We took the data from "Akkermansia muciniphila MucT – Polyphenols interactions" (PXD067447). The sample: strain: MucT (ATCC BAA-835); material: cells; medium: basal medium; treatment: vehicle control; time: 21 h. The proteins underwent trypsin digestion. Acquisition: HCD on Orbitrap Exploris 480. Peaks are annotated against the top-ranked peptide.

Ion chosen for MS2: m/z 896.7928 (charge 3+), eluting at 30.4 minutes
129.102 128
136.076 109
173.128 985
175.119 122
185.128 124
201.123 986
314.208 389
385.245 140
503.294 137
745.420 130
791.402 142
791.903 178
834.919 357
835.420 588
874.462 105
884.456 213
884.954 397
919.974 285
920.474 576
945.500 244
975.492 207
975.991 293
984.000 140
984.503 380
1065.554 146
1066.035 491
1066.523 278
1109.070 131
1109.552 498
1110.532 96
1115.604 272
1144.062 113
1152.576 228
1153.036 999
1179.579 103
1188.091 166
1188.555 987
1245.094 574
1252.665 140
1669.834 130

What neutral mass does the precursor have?
Applying (m/z − 1.00728) × 3 yields 2687.357 Da.

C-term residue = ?
R = arginine.

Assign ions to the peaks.
201.12 b2; 173.13 a2; 835.42 y16^2+ M+1; 920.47 y18^2+ M+1; 884.95 y17^2+ M+1; 314.21 b3; 834.92 y16^2+; 975.99 y19-NH3^2+ M+1; 919.97 y18^2+; 1115.60 y10; 945.50 y8; 884.46 y17^2+; 975.49 y19-NH3^2+; 791.90 y15^2+ M+1; 1188.09 y23^2+; 791.40 y15^2+; 385.25 b4; 984.00 y19^2+; 1252.67 y11; 503.29 y4; 745.42 y6; 185.13 int. IA; 175.12 y1; 1144.06 b23^2+; 136.08 imm Y; 874.46 y7; 1179.58 y23-NH3^2+

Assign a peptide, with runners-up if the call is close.
TVIASSYQAVSGSGQHGIAELETQVR (prob. 99%)

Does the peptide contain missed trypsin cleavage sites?
No missed cleavages.

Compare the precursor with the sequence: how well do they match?
Compared with the calculated m/z (896.7911), the error amounts to +1.9 ppm.